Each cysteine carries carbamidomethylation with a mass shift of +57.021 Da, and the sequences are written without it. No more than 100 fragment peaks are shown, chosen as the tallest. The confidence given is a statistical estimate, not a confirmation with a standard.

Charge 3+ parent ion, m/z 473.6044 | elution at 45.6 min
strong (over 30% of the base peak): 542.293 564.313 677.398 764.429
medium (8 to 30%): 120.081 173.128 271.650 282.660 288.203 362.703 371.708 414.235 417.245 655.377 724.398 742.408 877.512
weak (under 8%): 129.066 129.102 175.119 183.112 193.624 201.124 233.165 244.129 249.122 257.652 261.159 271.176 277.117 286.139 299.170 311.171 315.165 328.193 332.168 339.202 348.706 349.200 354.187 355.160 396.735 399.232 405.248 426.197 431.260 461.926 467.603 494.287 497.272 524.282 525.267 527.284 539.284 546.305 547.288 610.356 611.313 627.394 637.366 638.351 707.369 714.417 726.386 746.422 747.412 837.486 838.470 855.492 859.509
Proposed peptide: KDAVQLSIFELR [firm]
PTMs: none
Formula: C64H107N17O19
Bond coverage: 10 of 11
Annotated peaks: 120.081 = immonium F; 173.128 = int(LS-28); 175.119 = y1; 183.112 = int(LS-18); 201.124 = int(LS); 233.165 = int(IF-28); 244.129 = b2; 249.122 = int(FE-28); 261.159 = int(IF); 271.176 = y2-17; 271.650 = b5^2; 277.117 = int(FE); 282.660 = y4^2; 286.139 = int(DAV); 288.203 = y2; 299.170 = int(AVQ); 315.165 = b3; 328.193 = b6^2; 339.202 = y5^2; 362.703 = b7-18^2; 371.708 = b7^2; 399.232 = y3-18; 414.235 = b4; 417.245 = y3; 467.603 = p-18^3; 494.287 = y8-18^2; 524.282 = b5-18; 525.267 = b5-17; 542.293 = b5; 546.305 = y4-18; 547.288 = y4-17; 564.313 = y4; 637.366 = b6-18; 638.351 = b6-17; 655.377 = b6; 677.398 = y5; 714.417 = a7; 724.398 = b7-18; 742.408 = b7; 746.422 = y6-18; 764.429 = y6; 837.486 = b8-18; 838.470 = b8-17; 855.492 = b8; 859.509 = y7-18; 877.512 = y7

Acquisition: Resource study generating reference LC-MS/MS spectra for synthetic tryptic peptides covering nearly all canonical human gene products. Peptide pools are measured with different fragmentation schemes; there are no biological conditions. Recorded for this sample: run type: standard. Fragmentation by HCD. Origin: chemical peptide synthesis.